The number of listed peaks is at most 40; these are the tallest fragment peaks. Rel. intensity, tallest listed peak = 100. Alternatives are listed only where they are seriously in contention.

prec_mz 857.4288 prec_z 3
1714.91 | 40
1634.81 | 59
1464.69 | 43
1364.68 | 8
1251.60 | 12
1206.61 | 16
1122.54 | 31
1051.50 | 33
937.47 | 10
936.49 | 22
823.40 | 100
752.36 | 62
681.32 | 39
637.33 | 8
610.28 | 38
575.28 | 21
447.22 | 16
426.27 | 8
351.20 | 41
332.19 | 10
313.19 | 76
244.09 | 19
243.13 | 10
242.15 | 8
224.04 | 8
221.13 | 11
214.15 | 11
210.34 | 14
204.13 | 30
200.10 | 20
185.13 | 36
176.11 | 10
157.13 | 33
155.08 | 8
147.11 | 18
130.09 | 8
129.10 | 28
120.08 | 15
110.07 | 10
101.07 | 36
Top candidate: IAQLEEKHEQLEADIAAAGSDFGK (99%)
Modified residues: none; Error: -0.6 ppm; Intensity explained: 80%; Bond coverage: 15 of 23; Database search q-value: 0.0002; Source protein: Uncharacterized ABC transporter ATP-binding protein YfmR (yfmR, O06476); Position in protein: 572-595; Taxon: Bacillus subtilis; Precursor neutral mass: 2569.265 Da; Order taken from the database: I1-A2, E5-Q10, G19-D21
Fragment matches:
mz,ion
147.11,y1
204.13,y2
351.20,y3
176.11,y3^2
610.28,y6
681.32,y7
752.36,y8
823.40,y9
936.49,y10
1051.50,y11
1122.54,y12
1251.60,y13
1364.68,y14
185.13,b2
313.19,b3
426.27,b4
1206.61,b10
1634.81,b14
129.10,y1-H2O
130.09,y1-NH3
157.13,a2
200.10,int. AQ
214.15,int. QL-CO
242.15,int. QL
243.13,int. LE
101.07,imm. Q
110.07,imm. H
120.08,imm. F

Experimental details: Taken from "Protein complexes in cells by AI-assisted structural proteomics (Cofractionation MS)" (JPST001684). The material is from Bacillus subtilis subsp. subtilis str. 168. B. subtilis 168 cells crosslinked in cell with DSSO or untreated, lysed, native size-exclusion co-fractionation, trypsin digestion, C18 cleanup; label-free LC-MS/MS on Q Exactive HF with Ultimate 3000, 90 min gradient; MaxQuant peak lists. Sample conditions: strain: 168. The protein sample was treated with trypsin for digestion.